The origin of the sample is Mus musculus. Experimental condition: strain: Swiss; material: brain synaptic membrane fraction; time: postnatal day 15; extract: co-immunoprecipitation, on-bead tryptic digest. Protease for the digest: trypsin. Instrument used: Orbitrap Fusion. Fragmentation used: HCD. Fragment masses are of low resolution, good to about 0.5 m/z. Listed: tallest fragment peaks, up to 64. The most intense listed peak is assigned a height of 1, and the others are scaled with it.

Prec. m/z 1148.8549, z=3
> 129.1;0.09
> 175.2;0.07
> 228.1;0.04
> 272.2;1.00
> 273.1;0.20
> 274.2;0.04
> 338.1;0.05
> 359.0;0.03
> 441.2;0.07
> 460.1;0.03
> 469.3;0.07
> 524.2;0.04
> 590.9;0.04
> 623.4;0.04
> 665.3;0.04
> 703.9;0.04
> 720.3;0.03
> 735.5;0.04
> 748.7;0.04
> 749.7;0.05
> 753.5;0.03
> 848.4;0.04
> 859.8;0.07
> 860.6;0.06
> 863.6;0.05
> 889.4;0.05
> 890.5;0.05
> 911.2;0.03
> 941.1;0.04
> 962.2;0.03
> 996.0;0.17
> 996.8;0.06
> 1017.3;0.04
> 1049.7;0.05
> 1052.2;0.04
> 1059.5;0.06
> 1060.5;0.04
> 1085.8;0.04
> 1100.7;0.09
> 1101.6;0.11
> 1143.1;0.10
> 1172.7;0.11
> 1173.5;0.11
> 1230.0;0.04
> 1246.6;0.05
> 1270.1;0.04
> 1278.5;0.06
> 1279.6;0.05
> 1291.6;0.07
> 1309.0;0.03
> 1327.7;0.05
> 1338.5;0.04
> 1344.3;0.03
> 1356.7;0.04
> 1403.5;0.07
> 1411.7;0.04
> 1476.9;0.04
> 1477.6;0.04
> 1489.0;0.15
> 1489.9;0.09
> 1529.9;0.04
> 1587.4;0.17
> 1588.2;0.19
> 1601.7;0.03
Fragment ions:
y1 175.2
y2 272.2
y4 524.2
y5 623.4
y10 1246.6
y18++ 1059.5
y20++ 1172.7
y21++ 1230.0
y22++ 1278.5
y26++ 1489.0
b2 228.1
b4 469.3
b6 665.3
b8 889.4
b10 1101.6
b12 1327.7
b25++ 1411.7
b27++ 1529.9
b28++ 1587.4
precursor-H2O+++ 1143.1
Likeliest peptide: KVQIPVSHPDPEPVSDNEDDSYDEEVHDPR
Match probability: 0.99
Modified residues: none; Precursor mass error: +1.1 ppm; Bonds covered: 13 of 29; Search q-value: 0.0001; Protein: Tight junction protein 1 (Tjp1, P39447); Position in protein: 111-140; Species: Mus musculus; Precursor neutral mass: 3443.543 Da; Residues the ladder does not order: K1-V2, Q3-I4, P5-V6, S7-H8, P11-E12, P13-D20, S21-E25